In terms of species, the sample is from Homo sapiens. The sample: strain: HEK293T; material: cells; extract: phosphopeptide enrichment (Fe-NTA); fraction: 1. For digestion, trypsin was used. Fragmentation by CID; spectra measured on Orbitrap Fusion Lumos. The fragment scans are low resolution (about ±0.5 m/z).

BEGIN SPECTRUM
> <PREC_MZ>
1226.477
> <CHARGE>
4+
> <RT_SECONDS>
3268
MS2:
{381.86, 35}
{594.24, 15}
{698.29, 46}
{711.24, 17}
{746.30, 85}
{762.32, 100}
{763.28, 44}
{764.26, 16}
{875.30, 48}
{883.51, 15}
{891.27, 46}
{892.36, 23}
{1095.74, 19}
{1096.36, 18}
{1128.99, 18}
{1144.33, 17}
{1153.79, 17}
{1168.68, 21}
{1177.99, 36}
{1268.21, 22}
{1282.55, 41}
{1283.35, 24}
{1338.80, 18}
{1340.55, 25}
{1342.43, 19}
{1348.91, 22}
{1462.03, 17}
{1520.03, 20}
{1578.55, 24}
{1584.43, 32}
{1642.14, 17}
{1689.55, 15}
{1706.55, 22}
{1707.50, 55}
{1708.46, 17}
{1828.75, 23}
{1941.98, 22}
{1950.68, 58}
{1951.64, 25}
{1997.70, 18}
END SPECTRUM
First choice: [+229.1629]-K[+229.1629]EDSDEEEDDDS[+79.9663]EEDEEDDEDEDEDEDEIEPAAM[+15.9949]K[+229.1629]
Certainty: moderate, 65%
Alternative assignments: [+229.1629]-K[+229.1629]EDS[+79.9663]DEEEDDDSEEDEEDDEDEDEDEDEIEPAAM[+15.9949]K[+229.1629], very low, 25%
The site of the modification is ambiguous.
From protein: Nucleolin (NCL, P19338); Species: Homo sapiens; Precursor neutral mass: 4901.879 Da
Fragment matches, taking the likeliest candidate:
y5(2+): 381.86
y3: 594.24
b8(2+): 711.24
y5: 762.32
y5 13C: 763.28
b11(2+): 883.51
y6: 891.27
y6 13C: 892.36
b14(2+): 1095.74
b15(2+): 1153.79
b17(2+): 1282.55
b19-98(2+) or y21-17(2+): 1348.91
b20(2+): 1462.03
b21(2+): 1520.03
y25-98(2+): 1578.55
b22(2+): 1584.43
b24(2+): 1706.55
b29-18(2+): 1997.70